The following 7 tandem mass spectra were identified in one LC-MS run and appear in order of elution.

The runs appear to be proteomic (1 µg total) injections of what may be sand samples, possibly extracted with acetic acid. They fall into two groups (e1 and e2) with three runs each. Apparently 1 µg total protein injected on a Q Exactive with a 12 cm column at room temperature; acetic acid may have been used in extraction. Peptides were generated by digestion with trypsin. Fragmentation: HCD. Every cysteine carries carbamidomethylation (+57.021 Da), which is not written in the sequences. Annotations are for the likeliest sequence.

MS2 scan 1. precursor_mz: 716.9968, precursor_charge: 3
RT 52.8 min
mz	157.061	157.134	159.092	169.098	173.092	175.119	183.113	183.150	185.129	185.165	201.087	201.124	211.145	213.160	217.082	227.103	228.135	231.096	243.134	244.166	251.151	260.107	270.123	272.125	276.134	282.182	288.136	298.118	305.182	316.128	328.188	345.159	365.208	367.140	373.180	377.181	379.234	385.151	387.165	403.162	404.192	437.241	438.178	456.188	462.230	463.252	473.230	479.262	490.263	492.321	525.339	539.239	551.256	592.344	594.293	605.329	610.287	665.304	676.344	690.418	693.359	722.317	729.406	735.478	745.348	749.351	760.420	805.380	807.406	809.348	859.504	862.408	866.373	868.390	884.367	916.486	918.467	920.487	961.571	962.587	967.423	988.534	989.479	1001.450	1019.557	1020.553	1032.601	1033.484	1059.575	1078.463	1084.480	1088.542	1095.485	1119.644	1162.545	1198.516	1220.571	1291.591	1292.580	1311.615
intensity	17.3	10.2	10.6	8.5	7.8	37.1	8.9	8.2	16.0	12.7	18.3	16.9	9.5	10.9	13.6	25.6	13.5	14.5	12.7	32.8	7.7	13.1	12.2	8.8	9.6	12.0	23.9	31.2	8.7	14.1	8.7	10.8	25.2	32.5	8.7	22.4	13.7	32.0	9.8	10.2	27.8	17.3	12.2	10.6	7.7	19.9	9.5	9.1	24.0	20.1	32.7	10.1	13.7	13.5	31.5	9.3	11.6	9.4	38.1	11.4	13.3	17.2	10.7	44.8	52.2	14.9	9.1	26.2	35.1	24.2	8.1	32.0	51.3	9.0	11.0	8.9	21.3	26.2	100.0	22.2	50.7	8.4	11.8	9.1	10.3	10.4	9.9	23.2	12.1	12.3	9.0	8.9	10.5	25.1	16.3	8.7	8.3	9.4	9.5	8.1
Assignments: 175.119 is y1+ +R, 404.192 is y4+ +GGD, 551.256 is y5+ +F, 276.134 is y5++, 665.304 is y6+ +N, 722.317 is y7+ +G, 809.348 is y8+ +S, 866.373 is y9+ +G, 967.423 is y10+ +T, 1095.485 is y11+ +Q, 185.129 is b2+ +IA, 387.165 is y4-NH3+, 1078.463 is y11-NH3+, 539.239 is y11-H2O++, 157.134 is a2+
Top candidate: IAMQQFSTFQTGSGNFGGDR (99%)
PTMs: none | Chemical formula: C92H137N27O31S | Calculated mass: 2147.9695 Da | Precursor mass error: -0.4 ppm
Further peaks fit a co-eluting peptide: EALENASTNAEVLNVMGTASK (3+, m/z 717.02): 201.087 is b2+, 305.182 is y3+, 463.252 is y5+, 594.293 is y6+, 693.359 is y7+, 807.406 is y8+, 920.487 is y9+, 1001.450 is b10+, 1019.557 is y10+

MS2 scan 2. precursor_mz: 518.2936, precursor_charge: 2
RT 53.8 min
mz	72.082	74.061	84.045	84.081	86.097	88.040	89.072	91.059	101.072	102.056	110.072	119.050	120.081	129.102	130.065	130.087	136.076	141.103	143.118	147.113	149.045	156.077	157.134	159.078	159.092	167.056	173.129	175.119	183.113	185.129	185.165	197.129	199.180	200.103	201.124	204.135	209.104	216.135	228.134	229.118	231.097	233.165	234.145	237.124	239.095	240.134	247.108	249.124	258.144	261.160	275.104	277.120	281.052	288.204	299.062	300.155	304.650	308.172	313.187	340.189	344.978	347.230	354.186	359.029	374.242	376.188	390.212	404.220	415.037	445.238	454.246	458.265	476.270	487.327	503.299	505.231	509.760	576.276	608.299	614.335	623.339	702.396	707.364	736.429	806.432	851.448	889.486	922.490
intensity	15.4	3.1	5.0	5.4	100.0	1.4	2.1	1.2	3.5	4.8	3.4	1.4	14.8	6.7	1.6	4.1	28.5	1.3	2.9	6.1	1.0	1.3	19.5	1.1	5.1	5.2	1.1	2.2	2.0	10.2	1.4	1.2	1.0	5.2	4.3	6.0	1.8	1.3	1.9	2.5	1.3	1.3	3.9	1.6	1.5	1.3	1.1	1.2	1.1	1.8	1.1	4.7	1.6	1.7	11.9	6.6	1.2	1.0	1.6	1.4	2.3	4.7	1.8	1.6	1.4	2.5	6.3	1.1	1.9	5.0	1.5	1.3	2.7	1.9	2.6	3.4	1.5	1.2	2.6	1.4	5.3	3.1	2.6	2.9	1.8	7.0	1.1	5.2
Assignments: 147.113 is y1+ +K, 234.145 is y2+ +S, 347.230 is y3+ +L, 476.270 is y4+ +E, 623.339 is y5+ +F, 736.429 is y6+ +L, 851.448 is y7+ +D, 922.490 is y8+ +A, 185.129 is b2+ +LA, 300.155 is b3+ +D, 129.102 is y1-H2O+, 130.087 is y1-NH3+, 216.135 is y2-H2O+, 458.265 is y4-H2O+, 157.134 is a2+, 173.129 is internal LS-CO, 183.113 is internal LS-H2O, 201.124 is internal LS, 229.118 is internal DL, 233.165 is internal LF-CO, 249.124 is internal FE-CO, 261.160 is internal LF, 277.120 is internal FE, 376.188 is internal DLF, 505.231 is internal DLFE, 84.045 is imm. E-H2O, 84.081 is imm. K-NH3, 86.097 is imm. L/I, 88.040 is imm. D, 102.056 is imm. E, 120.081 is imm. F
Top candidate: LADLFELSK (99%)
PTMs: none | Chemical formula: C48H78N10O15 | Calculated mass: 1034.5648 Da | Precursor mass error: +7.6 ppm

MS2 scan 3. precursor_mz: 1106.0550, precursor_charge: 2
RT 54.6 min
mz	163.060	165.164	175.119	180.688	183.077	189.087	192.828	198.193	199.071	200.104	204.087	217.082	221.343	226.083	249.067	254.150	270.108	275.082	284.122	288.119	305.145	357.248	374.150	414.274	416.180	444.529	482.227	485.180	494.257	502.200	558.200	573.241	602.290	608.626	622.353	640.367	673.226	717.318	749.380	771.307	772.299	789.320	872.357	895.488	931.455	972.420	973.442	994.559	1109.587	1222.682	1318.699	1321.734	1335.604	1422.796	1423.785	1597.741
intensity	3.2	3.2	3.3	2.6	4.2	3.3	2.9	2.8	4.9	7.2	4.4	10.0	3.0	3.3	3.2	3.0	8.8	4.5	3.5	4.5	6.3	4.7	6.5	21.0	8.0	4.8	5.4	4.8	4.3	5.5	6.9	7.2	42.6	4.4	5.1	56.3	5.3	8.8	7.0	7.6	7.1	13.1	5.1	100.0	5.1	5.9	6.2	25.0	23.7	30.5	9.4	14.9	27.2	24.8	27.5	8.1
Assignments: 357.248 is y3+ +PLK, 414.274 is y4+ +G, 640.367 is y6+ +PE, 895.488 is y9+ +PGT, 994.559 is y10+ +V, 1109.587 is y11+ +D, 1222.682 is y12+ +L, 1321.734 is y13+ +V, 1422.796 is y14+ +T, 217.082 is b2+ +DT, 288.119 is b3+ +A, 416.180 is b4+ +Q, 789.320 is b7+ +CNV, 622.353 is y6-H2O+, 199.071 is b2-H2O+, 270.108 is b3-H2O+, 558.200 is b5-H2O+, 673.226 is b6-NH3+, 771.307 is b7-H2O+, 772.299 is b7-NH3+, 872.357 is b8-H2O+, 972.420 is b9-NH3+, 189.087 is a2+, 200.104 is internal AQ, 254.150 is internal VPG, 275.082 is internal CN, 284.122 is internal PEG, 374.150 is internal CNV, 482.227 is internal PGTPE
Top candidate: DTAQCNVTVLDVPGTPEGPLK (99%)
PTMs: only the fixed ones | Chemical formula: C94H155N25O34S | Calculated mass: 2210.0889 Da | Precursor mass error: +3.0 ppm

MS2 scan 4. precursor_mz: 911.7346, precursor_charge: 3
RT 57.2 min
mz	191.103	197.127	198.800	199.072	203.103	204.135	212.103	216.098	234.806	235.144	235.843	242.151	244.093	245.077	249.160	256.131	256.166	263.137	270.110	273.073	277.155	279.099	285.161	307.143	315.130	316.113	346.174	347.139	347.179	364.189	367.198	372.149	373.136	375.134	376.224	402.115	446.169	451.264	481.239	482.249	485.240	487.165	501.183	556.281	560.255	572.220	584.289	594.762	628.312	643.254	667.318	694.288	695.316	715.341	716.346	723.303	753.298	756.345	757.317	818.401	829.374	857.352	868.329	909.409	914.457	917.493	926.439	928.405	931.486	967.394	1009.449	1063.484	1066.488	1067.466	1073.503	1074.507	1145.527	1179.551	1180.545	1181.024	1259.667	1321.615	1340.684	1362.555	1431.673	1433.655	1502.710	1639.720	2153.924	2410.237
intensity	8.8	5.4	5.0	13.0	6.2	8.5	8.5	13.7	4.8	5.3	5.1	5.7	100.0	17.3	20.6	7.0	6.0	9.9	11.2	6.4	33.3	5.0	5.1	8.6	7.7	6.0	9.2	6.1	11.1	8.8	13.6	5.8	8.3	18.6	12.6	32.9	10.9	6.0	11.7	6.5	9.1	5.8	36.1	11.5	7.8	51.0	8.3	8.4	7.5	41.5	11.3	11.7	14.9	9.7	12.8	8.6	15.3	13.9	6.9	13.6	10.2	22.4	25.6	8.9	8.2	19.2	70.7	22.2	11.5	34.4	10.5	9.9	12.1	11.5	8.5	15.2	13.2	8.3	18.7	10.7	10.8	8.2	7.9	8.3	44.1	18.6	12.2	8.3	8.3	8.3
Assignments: 204.135 is y2+ +GK, 367.198 is y3+ +Y, 481.239 is y4+ +N, 628.312 is y5+ +F, 715.341 is y6+ +S, 829.374 is y7+ +N, 926.439 is y8+ +P, 1073.503 is y9+ +F, 1431.673 is y12+ +PNF, 716.346 is y12++, 1502.710 is y13+ +A, 244.093 is b3+ +DGA, 375.134 is b4+ +M, 446.169 is b5+ +A, 757.317 is b14++, 909.409 is y8-NH3+, 643.254 is b12-NH3++, 216.098 is a3+, 347.139 is a4+
Top candidate: DGAMAYDNQQHAPNFFPNSFNYGK (99%)
PTMs: none | Chemical formula: C122H165N33O38S | Calculated mass: 2732.1714 Da | Precursor mass error: +3.9 ppm

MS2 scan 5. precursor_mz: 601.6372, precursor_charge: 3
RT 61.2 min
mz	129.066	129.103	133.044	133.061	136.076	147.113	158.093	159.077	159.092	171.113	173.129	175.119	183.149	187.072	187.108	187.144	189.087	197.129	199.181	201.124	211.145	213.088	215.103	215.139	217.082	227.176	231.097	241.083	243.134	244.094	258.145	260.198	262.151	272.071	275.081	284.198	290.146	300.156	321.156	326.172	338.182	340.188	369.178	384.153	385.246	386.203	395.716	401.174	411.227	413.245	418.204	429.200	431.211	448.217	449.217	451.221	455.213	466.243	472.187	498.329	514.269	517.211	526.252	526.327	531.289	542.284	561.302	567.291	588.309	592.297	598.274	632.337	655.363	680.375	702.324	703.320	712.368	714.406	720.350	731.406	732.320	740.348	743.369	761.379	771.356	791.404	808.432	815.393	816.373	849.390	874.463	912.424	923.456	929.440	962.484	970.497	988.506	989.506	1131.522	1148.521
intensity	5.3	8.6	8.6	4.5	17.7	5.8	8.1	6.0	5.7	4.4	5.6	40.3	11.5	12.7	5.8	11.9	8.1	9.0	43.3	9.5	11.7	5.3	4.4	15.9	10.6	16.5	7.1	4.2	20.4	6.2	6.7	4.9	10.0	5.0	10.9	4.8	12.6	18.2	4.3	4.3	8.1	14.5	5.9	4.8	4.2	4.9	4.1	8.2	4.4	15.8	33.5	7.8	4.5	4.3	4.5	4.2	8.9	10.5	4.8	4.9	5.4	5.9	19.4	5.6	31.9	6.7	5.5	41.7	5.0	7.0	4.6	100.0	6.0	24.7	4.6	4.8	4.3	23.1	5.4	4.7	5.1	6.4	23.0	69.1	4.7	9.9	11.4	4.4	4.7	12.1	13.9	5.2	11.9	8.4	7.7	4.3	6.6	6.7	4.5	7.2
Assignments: 175.119 is y1+ +R, 290.146 is y2+ +D, 418.204 is y3+ +Q, 531.289 is y4+ +L, 632.337 is y5+ +T, 761.379 is y6+ +E, 874.463 is y7+ +L, 988.506 is y8+ +N, 227.176 is b2+ +LI, 284.198 is b3+ +G, 526.327 is b5+ +EL, 655.363 is b6+ +E, 815.393 is b7+ +C, 929.440 is b8+ +N, 158.093 is y1-NH3+, 401.174 is y3-NH3+, 743.369 is y6-H2O+, 970.497 is y8-H2O+, 199.181 is a2+, 498.329 is a5+, 159.077 is internal GE-CO, 171.113 is internal IG, 187.072 is internal GE, 187.144 is internal TL-CO, 197.129 is internal TL-H2O, 213.088 is internal ET-H2O, 215.139 is internal TL, 231.097 is internal ET, 243.134 is internal EL, 244.094 is internal QD, 275.081 is internal CN, 300.156 is internal IGE, 429.200 is internal GELE, 517.211 is internal LECN, 133.044 is imm. C(cam), 989.506 is y8+ isotope
Top candidate: LIGELECNLETLQDR (99%)
PTMs: only the fixed ones | Chemical formula: C75H127N21O28S | Calculated mass: 1801.8880 Da | Precursor mass error: +1.0 ppm
Further peaks fit a co-eluting peptide: EEPLEADVDQLTQYR (3+, m/z 602.62): 338.182 is y2+, 466.243 is y3+, 567.291 is y4+, 598.274 is b5+, 680.375 is y5+, 808.432 is y6+, 923.456 is y7+

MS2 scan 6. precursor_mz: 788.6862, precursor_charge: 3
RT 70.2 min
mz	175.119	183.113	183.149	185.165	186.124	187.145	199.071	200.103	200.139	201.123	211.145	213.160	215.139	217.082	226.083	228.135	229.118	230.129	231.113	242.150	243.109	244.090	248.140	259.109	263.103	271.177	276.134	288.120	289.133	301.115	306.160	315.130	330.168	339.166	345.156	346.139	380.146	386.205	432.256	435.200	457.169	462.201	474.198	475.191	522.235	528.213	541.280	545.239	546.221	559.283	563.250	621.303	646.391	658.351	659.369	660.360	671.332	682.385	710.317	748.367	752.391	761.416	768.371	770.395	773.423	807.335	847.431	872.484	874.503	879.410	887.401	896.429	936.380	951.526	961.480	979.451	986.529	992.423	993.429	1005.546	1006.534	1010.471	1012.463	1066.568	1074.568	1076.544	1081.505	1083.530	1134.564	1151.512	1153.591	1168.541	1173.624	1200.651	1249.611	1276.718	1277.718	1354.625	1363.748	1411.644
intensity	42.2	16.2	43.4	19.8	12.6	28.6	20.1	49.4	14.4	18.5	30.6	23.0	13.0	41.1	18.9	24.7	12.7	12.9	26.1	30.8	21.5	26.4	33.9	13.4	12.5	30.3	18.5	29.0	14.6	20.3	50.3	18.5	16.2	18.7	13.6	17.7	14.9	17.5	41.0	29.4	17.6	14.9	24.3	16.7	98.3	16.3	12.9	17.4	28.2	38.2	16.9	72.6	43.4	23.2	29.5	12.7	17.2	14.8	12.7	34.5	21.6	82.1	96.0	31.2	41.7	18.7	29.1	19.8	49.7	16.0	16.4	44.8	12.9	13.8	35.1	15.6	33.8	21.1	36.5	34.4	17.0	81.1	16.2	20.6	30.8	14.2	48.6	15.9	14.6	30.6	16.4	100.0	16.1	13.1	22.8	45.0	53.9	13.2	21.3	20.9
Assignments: 175.119 is y1+ +R, 306.160 is y2+ +M, 435.200 is y3+ +E, 522.235 is y4+ +S, 621.303 is y5+ +V, 768.371 is y6+ +F, 896.429 is y7+ +Q, 1010.471 is y8+ +N, 1081.505 is y9+ +A, 1168.541 is y10+ +S, 1354.625 is y11+ +W, 1411.644 is y12+ +G, 276.134 is b2+ +QF, 563.250 is b5+ +SEA, 710.317 is b6+ +F, 289.133 is y2-NH3+, 879.410 is y7-NH3+, 1151.512 is y10-NH3+, 259.109 is b2-NH3+, 345.156 is b3-H2O+, 346.139 is b3-NH3+, 474.198 is b4-H2O+, 545.239 is b5-H2O+, 546.221 is b5-NH3+, 807.335 is b7-H2O+, 936.380 is b8-NH3+, 248.140 is a2+, 288.120 is internal SEA, 301.115 is internal DQG, 462.201 is internal AFDQ
Top candidate: QFSEAFDQGWSANQFVSEMR (99%)
PTMs: none | Chemical formula: C104H146N28O34S | Calculated mass: 2363.0277 Da | Precursor mass error: +3.8 ppm
Further peaks fit a co-eluting peptide: QVQVDTVFAQDEMIDTIGVTR (3+, m/z 789.07): 228.135 is b2+, 432.256 is y4+, 646.391 is y6+, 671.332 is b6+, 761.416 is y7+, 874.503 is y8+, 1005.546 is y9+, 1249.611 is y11+

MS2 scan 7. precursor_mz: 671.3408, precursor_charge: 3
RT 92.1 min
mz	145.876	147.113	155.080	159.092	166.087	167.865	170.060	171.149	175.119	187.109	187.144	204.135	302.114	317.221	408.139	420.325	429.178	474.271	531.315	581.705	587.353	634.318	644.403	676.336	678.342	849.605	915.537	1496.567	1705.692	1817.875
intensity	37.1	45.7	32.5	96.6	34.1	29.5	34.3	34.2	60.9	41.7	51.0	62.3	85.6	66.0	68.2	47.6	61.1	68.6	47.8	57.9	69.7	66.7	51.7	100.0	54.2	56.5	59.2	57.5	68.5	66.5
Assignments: 147.113 is y1+ +K, 204.135 is y2+ +G, 317.221 is y3+ +I, 531.315 is y5+ +DV, 644.403 is y6+ +L, 302.114 is b2+ +WD, 187.109 is y2-NH3+, 408.139 is internal YED, 159.092 is imm. W
Top candidate: WDIYEDFQGLTLDVIGK (90%)
PTMs: none | Chemical formula: C94H138N20O29 | Calculated mass: 2010.9939 Da | Precursor mass error: +3.3 ppm